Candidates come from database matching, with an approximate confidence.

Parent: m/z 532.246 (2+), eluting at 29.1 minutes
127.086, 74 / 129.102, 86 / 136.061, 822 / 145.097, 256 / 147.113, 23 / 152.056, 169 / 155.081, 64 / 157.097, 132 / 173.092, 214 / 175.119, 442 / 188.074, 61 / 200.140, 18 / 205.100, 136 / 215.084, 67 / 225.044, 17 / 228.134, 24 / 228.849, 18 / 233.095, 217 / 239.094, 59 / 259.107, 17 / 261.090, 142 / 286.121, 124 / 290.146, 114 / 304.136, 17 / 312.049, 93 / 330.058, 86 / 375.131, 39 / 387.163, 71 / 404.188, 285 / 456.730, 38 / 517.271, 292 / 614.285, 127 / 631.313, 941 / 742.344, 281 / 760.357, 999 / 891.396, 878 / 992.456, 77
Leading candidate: ATMQ[Deamidated]NLNDR
Posterior probability: 99%
Modified residues: deamidation on Q4
Formula: C41H70N14O17S
Intensity explained: 76%
Neutral mass: 1062.477 Da
Residues the ladder does not order: A1-T2
Ions assigned:
  175.119 y(1)
  290.146 y(2)
  404.188 y(3)
  517.271 y(4)
  631.313 y(5)
  760.357 y(6)
  891.396 y(7)
  173.092 b(2)
  304.136 b(3)
  387.163 y(3)-17
  614.285 y(5)-17
  742.344 y(6)-18
  155.081 b(2)-18
  286.121 b(3)-18
  145.097 a(2)
  200.140 internal-NL-28
  205.100 internal-TM-28
  215.084 internal-TM-18
  228.134 internal-NL
  233.095 internal-TM
  261.090 internal-MQ[Deamidated]
  375.131 internal-MQ[Deamidated]N

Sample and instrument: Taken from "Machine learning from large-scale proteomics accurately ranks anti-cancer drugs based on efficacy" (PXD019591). The sample originates from Homo sapiens. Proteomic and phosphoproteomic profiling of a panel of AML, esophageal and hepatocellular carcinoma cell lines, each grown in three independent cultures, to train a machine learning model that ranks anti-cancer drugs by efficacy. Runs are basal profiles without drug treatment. Conditions of this sample: material: cancer cell line. Protein digestion was performed with trypsin. Instrument: Q Exactive Plus.